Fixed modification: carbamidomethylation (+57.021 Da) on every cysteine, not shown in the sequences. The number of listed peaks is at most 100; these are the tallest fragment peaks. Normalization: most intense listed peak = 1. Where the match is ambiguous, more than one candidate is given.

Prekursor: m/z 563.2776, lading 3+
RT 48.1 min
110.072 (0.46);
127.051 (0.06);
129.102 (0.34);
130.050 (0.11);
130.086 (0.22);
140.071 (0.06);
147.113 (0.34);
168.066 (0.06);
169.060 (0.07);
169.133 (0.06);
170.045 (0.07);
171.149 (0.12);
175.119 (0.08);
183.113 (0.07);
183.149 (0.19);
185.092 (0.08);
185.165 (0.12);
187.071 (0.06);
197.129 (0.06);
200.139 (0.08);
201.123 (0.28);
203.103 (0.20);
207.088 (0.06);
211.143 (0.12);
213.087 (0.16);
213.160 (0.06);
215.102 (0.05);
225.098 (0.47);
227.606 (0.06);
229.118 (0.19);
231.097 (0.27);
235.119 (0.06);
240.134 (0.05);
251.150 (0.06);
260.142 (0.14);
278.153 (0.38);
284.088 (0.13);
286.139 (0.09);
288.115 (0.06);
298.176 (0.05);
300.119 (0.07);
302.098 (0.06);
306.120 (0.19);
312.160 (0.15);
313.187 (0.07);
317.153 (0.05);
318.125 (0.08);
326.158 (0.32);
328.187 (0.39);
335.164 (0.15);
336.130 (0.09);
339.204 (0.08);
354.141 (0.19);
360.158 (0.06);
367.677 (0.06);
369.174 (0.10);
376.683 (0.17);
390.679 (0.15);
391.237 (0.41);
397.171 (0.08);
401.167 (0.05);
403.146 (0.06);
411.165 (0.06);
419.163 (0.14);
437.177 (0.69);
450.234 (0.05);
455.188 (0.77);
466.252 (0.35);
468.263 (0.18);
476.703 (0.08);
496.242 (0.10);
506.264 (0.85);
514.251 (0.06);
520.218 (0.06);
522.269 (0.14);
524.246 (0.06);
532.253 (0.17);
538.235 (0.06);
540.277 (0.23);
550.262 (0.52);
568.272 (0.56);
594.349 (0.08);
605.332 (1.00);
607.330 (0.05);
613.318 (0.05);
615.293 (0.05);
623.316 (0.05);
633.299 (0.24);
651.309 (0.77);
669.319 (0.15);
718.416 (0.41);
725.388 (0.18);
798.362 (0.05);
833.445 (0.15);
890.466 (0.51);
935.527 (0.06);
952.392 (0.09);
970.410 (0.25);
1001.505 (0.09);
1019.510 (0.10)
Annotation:
110.072	imm. H
129.102	y1-H2O
130.086	y1-NH3
147.113	y1
169.060	int. EG-H2O
185.165	int. LV-CO
187.071	int. EG
201.123	int. DL-CO
203.103	int. ET-CO
207.088	b2-H2O
213.087	int. ET-H2O
213.160	int. LV
215.102	int. VD
225.098	b2
229.118	int. DL
231.097	int. ET
260.142	y2-H2O
278.153	y2
284.088	int. EGD-H2O
286.139	int. GDL
302.098	int. EGD
326.158	b6-H2O++
328.187	int. DLV
335.164	b6++
336.130	b3-H2O
354.141	b3
360.158	int. DLM
390.679	b7-H2O++
391.237	y3
403.146	int. TEGD
437.177	b4-H2O
455.188	b4
476.703	b9-H2O++
506.264	y4
540.277	a5
550.262	b5-H2O
568.272	b5
605.332	y5
651.309	b6-H2O
669.319	b6
718.416	y6
798.362	b7
833.445	y7
890.466	y8
952.392	b9-H2O
970.410	b9
1001.505	y9-H2O
1019.510	y9
Putative peptide: HSETLTEGDLVDLMK (prob. 0.99)
Theoretical neutral mass: 1686.8135 Da
Intensity explained: 73%
Source protein: Carbonyl reductase [NADPH] 3 (CBR3, O75828)
Taxon: Homo sapiens
Neutral mass: 1686.811 Da
Order not shown by the fragments: H1-S2

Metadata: The origin of the sample is Homo sapiens. Fragmentation mode: HCD.